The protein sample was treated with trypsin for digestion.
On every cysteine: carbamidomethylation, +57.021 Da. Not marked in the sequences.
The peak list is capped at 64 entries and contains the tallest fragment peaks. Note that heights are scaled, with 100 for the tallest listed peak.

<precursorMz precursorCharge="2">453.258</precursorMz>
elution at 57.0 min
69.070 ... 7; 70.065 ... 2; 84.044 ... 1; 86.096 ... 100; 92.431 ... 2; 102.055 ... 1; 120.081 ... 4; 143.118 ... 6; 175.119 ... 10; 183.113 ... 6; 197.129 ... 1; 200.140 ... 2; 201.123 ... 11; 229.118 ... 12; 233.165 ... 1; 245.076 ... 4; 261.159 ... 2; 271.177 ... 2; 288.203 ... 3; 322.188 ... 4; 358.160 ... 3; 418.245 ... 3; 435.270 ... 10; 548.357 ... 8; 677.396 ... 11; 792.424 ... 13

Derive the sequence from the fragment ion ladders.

From precursor m/z 453.258 and charge 2+, the neutral mass comes to 904.501 Da.

The y ladder begins at 19.018 (water plus a proton) and is read from the C-terminus:
y1 175.119: +156.101 = R
y2 288.203: +113.084 = L/I
y3 435.270: +147.067 = F
y4 548.357: +113.087 = L/I
y5 677.396: +129.039 = E
y6 792.424: +115.028 = D
MH+ exceeds the last y ion by 113.08, corresponding to L/I

In the b series, reading runs from the N-terminus and begins at a proton (1.007):
b2 229.118: +228.111 = a gap that fits D + L/I, or E + V, or M + P (order open)
b3 358.160: +129.042 = E

matched_peptide = IDEIFLR; calculated_mass = 904.502 Da. The masses do not tell L from I, so that choice is not read from the ladders.

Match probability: 0.99
Explained peaks:
ion	m/z
immonium L/I	86.096
y6	792.424
b2	229.118
y5	677.396
a2	201.123
y3	435.270
y1	175.119
y4	548.357
internal-DE	245.076
immonium F	120.081
b3	358.160
y2	288.203
y3-NH3	418.245
y2-NH3	271.177
internal-IF	261.159
immonium E-H2O	84.044
immonium E	102.055
internal-IF-CO	233.165